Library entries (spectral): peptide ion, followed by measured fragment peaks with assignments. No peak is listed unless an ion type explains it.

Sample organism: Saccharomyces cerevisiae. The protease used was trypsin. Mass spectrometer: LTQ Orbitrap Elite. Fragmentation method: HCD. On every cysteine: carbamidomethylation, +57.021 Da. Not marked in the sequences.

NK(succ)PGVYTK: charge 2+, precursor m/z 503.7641
mass: 129.103 i: 24 assignment: y1-H2O
mass: 147.114 i: 24 assignment: y1
mass: 248.162 i: 14 assignment: y2
mass: 254.151 i: 26 assignment: PGV internal
mass: 325.152 i: 30 assignment: b2-H2O
mass: 326.133 i: 45 assignment: b2-NH3
mass: 332.691 i: 19 assignment: y6++
mass: 343.161 i: 387 assignment: b2
mass: 411.223 i: 48 assignment: y3
mass: 417.218 i: 27 assignment: PGVY internal
mass: 446.747 i: 27 assignment: y7++
mass: 518.263 i: 25 assignment: PGVYT internal
mass: 567.315 i: 23 assignment: y5
mass: 646.365 i: 28 assignment: y6-H2O
mass: 664.367 i: 1000 assignment: y6
Confidence: 99%

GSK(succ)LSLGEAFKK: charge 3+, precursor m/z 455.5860
mass: 129.101 i: 193 assignment: y1-H2O
mass: 173.128 i: 105 assignment: LS-CO internal
mass: 201.122 i: 224 assignment: LS internal
mass: 247.159 i: 158 assignment: y4++
mass: 340.192 i: 245 assignment: y6++
mass: 355.160 i: 413 assignment: b3-H2O
mass: 373.169 i: 274 assignment: b3
mass: 396.733 i: 243 assignment: y7++
mass: 407.568 i: 151 assignment: y10+++
mass: 422.278 i: 196 assignment: y3
mass: 436.578 i: 222 assignment: y11+++
mass: 440.248 i: 284 assignment: y8++
mass: 449.585 i: 139 assignment: prec-H2O+++
mass: 449.917 i: 205 assignment: prec-H2O+++ 13C
mass: 493.313 i: 489 assignment: y4
mass: 496.791 i: 627 assignment: y9++
mass: 555.276 i: 221 assignment: b5-H2O
mass: 573.287 i: 260 assignment: b5
mass: 610.846 i: 228 assignment: y10++
mass: 622.355 i: 171 assignment: y5
mass: 679.378 i: 1000 assignment: y6
mass: 792.468 i: 205 assignment: y7
mass: 879.500 i: 238 assignment: y8
Confidence: 99%